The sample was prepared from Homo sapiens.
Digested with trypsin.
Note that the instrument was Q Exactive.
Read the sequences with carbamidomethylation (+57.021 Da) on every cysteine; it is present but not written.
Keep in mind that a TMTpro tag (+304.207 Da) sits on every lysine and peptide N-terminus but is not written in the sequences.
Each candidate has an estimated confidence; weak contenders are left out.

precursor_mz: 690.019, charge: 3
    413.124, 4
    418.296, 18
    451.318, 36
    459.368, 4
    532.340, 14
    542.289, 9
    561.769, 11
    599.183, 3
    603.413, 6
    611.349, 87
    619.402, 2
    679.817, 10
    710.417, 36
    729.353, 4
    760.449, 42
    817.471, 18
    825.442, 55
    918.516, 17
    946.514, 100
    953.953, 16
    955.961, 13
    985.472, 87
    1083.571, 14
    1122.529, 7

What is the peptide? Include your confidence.
- LNVEGEHCDVCK, probability 99%

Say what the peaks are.
413.12,int HCD
418.30,b1
451.32,y1
532.34,b2
542.29,b7²⁺
561.77,y6²⁺
603.41,a3
611.35,y2
679.82,b9²⁺
710.42,y3
729.35,b10²⁺
760.45,b4
817.47,b5
825.44,y4
918.52,a6
946.51,b6
985.47,y5
1083.57,b7
1122.53,y6

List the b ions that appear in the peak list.
b1, b2, b4, b5, b6, b7, b9 and b10.

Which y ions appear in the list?
y1, y2, y3, y4, y5 and y6.

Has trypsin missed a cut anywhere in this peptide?
The peptide contains none.

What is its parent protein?
Laminin subunit beta-1 (LAMB1, P07942), residues 430 to 441.